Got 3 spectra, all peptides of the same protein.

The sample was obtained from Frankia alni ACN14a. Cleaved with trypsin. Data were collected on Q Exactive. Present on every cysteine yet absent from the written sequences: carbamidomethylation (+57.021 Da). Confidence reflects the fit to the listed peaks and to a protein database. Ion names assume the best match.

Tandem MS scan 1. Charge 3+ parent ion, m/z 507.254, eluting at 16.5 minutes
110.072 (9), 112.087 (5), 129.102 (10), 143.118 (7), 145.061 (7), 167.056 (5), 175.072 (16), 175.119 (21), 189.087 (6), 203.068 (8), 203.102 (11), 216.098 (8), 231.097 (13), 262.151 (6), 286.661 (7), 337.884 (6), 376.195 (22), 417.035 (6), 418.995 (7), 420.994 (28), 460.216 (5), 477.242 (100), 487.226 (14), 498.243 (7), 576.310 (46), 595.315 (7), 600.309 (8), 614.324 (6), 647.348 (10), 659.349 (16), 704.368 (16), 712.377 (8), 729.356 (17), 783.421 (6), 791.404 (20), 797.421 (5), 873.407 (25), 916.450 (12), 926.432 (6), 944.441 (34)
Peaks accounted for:
112.087 → immonium R-NH3
145.061 → SG internal
175.072 → a2
175.119 → y1
203.068 → b2
216.098 → SQ internal
262.151 → y2
376.195 → y3
460.216 → y4-NH3
477.242 → y4
487.226 → b4
576.310 → y5
595.315 → y11 2+
600.309 → b5
647.348 → y6
659.349 → y12 2+
704.368 → y7
729.356 → b6
791.404 → y8
873.407 → b8
916.450 → a9
926.432 → b9-H2O
944.441 → b9
Assignment: DSQRLESGAVTNSR, probability 99%

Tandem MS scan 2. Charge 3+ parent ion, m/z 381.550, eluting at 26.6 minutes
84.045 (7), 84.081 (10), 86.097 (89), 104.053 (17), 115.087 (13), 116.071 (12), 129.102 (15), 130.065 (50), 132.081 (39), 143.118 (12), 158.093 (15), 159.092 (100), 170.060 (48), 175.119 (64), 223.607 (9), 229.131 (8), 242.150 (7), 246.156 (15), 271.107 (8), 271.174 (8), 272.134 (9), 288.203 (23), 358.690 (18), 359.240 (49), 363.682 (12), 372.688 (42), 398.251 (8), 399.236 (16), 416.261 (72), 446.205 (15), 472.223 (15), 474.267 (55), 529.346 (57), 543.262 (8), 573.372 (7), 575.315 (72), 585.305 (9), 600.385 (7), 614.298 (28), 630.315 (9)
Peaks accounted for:
84.045 → immonium Q-NH3
84.081 → immonium K-NH3
86.097 → immonium L/I
104.053 → immonium M
158.093 → y1-NH3
175.119 → y1
223.607 → b4 2+
242.150 → IQ internal
271.174 → y2-NH3
272.134 → b5 2+
288.203 → y2
398.251 → y3-H2O
399.236 → y3-NH3
416.261 → y3
446.205 → b4
529.346 → y4
543.262 → b5
600.385 → y5
614.298 → b6
Assignment: MKADPAIQLR, probability 99%

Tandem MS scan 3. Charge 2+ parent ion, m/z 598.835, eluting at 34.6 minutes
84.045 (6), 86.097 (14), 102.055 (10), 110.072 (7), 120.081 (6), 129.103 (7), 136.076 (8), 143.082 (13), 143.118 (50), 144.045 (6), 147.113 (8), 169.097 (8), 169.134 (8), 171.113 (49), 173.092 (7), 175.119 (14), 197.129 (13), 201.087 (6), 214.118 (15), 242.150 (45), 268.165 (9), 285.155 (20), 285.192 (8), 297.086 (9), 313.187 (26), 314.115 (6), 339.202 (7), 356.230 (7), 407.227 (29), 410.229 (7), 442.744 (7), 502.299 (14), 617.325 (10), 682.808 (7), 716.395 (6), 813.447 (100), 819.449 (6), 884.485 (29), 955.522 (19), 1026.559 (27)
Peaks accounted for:
84.045 → immonium E-H2O
102.055 → immonium E
143.082 → AA internal
143.118 → a2
169.097 → AP internal
169.134 → PV-CO internal
171.113 → b2
175.119 → y1
197.129 → PV internal
214.118 → AAA internal
242.150 → b3
268.165 → APV internal
285.192 → a4
313.187 → b4
339.202 → AAPV internal
356.230 → y3-NH3
407.227 → y7 2+
442.744 → y8 2+
502.299 → y4
617.325 → y5
716.395 → y6
813.447 → y7
884.485 → y8
955.522 → y9
1026.559 → y10
Assignment: AVAAAPVDEVVR, probability 99%

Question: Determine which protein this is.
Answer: Uncharacterized protein (FRAAL2220, Q0RNL7).

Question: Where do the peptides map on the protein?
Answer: MKADPAIQLR (1-10), DSQRLESGAVTNSR (82-95), AVAAAPVDEVVR (220-231).

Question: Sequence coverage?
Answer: Sequence coverage: 36/247 residues, 15%.